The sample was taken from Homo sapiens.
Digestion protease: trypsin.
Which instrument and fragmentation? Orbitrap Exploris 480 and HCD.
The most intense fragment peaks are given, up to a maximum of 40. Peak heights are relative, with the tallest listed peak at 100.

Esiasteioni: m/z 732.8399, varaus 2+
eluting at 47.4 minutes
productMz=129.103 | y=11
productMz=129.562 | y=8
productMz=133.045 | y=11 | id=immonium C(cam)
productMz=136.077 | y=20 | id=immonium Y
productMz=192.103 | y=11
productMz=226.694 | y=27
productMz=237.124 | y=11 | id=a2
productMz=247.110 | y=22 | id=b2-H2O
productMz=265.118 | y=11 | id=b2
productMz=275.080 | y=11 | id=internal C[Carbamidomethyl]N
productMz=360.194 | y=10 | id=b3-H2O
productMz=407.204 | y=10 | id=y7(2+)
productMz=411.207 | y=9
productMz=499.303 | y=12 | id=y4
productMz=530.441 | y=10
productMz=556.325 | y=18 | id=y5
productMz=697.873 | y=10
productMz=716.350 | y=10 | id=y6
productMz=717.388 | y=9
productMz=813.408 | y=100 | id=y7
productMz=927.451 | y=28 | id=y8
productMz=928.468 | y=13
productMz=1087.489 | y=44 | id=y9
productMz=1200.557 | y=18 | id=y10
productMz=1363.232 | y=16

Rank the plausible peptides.
  YTIC[Carbamidomethyl]NPC[Carbamidomethyl]GPVQR - 99%

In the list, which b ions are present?
b2.

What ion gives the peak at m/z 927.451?
Peak at m/z 927.451, assigned y8: the last 8 residues (NPCGPVQR), charge 1+.

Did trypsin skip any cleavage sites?
Count: 0.